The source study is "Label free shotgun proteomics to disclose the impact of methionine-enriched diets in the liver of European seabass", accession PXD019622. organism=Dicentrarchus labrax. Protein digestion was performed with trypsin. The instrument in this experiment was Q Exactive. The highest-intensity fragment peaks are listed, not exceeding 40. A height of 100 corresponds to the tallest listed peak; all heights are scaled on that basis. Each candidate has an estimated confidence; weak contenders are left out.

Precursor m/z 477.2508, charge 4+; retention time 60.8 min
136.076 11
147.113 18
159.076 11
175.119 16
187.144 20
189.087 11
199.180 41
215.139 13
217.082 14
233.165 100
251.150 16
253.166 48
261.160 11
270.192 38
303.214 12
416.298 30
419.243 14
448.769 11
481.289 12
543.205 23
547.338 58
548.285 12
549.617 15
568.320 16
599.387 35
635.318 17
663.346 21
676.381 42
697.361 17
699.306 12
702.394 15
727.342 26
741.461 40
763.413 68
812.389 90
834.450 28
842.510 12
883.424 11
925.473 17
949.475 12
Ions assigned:
y1	147.113
y2	303.214
y3	416.298
y4	547.338
y5	676.381
y6	763.413
y7	834.450
y8	949.475
b2	261.160
a2	233.165
PGGSED internal	543.205
Ranking:
#1 FILRPGGSEDASEMLRK [99%]
PTMs: none | Monoisotopic mass: 1904.9778 Da | Intensity explained: 39% | Backbone bonds with an ion: 9 of 16 | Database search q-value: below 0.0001 | Species: Dicentrarchus labrax | Observed mass: 1904.974 Da | Order taken from the database: F1-I2, L3-E9